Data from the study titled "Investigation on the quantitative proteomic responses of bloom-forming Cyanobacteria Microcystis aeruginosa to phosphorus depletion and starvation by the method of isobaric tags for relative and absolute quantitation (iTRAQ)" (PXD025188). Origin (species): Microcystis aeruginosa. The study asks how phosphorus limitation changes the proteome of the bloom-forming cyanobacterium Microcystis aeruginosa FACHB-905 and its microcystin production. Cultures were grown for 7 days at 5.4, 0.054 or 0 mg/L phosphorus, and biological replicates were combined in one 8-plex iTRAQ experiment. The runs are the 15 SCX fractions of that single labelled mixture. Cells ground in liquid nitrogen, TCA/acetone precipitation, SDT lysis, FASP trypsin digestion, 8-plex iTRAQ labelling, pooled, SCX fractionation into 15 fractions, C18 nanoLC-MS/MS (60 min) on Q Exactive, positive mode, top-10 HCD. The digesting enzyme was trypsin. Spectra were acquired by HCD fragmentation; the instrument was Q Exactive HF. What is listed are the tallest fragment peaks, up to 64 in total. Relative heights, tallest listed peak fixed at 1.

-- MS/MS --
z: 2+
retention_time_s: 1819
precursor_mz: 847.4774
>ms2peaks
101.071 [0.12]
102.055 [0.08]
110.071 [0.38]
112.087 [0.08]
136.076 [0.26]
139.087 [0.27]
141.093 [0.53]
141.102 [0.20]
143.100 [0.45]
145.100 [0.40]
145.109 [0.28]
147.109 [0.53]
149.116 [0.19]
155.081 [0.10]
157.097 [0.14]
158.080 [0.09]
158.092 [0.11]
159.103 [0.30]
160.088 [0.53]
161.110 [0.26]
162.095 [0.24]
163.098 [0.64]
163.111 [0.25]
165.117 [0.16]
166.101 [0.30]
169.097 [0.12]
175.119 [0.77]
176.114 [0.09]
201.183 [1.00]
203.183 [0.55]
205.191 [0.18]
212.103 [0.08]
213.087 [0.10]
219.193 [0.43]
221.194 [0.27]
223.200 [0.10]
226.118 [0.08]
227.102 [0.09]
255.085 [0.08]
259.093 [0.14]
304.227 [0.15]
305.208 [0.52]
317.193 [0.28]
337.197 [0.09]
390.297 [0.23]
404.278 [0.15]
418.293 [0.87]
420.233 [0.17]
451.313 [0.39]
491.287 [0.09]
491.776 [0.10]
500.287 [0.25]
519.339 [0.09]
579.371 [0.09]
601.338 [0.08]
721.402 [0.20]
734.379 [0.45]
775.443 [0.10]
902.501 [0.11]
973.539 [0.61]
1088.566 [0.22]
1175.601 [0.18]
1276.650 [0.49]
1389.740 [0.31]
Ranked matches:
  [+304.2054]-ITSN[+0.9840]ASTIVANAAR: confident
Mods: an iTRAQ 8-plex tag on the N-terminus and deamidation on N4
Molecular formula: C64[13C]7H124N21[15N]O25
Share of listed intensity explained: 25%
Bonds covered: 8 of 13
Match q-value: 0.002
Protein: Phycocyanin beta subunit (cpcB1, B0JHB5)
Species: Microcystis aeruginosa
Fragment annotation: y1 (175.119), y3 (317.193), y6 (601.338), y9 (902.501), y10 (973.539), y11 (1088.566), y12 (1175.601), y13 (1276.650), b1 (418.293), b2 (519.339), b4 (721.402), y1-NH3 (158.092), a1 (390.297), imm R-NH3 (112.087)